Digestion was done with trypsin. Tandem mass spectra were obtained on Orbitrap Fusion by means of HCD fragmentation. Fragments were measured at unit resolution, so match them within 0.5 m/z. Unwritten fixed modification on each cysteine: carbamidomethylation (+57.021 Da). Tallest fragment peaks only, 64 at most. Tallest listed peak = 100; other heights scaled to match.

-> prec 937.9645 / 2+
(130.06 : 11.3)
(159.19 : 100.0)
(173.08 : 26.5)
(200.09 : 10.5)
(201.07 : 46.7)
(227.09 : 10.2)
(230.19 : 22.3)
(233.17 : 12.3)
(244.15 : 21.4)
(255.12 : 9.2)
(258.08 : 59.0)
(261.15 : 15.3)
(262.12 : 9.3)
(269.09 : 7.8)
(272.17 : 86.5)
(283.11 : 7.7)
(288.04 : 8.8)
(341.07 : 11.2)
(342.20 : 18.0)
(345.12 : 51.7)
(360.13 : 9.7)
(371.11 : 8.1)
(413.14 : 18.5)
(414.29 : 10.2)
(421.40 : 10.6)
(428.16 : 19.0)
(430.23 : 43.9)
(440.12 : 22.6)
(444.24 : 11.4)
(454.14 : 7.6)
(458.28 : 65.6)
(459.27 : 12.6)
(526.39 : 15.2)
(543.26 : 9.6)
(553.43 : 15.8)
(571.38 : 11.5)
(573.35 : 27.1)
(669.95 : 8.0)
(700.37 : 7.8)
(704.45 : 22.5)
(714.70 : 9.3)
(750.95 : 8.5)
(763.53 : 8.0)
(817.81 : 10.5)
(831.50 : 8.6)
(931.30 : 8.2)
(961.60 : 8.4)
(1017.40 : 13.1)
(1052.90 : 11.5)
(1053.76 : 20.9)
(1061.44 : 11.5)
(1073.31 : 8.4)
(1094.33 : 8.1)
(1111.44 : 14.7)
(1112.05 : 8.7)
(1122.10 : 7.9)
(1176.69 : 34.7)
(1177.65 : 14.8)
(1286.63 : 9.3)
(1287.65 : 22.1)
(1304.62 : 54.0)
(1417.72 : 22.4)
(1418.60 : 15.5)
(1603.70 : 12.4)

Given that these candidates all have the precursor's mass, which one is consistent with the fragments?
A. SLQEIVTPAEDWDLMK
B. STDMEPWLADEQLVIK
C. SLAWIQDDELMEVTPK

Best fit: C
Totals of matched b and y ions: 6 for A, 1 for B and 15 for C.

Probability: 99%
Fragment annotation: y3 = 345.12, y4 = 444.24, y5 = 573.35, y6 = 704.45, y9 = 1061.44, y10 = 1176.69, y11 = 1304.62, y12 = 1417.72, y13 = 1603.70, b2 = 201.07, b3 = 272.17, b4 = 458.28, b5 = 571.38, y1-NH3 = 130.06, y2-NH3 = 227.09, y11-H2O = 1286.63, y11-NH3 = 1287.65, y12-H2O++ = 700.37, b3-NH3 = 255.12, b5-H2O = 553.43, a2 = 173.08, a4 = 430.23, a5 = 543.26, y2 or a3 = 244.15, immonium W = 159.19, b4 isotope = 459.27, y10 isotope = 1177.65, y12 isotope = 1418.60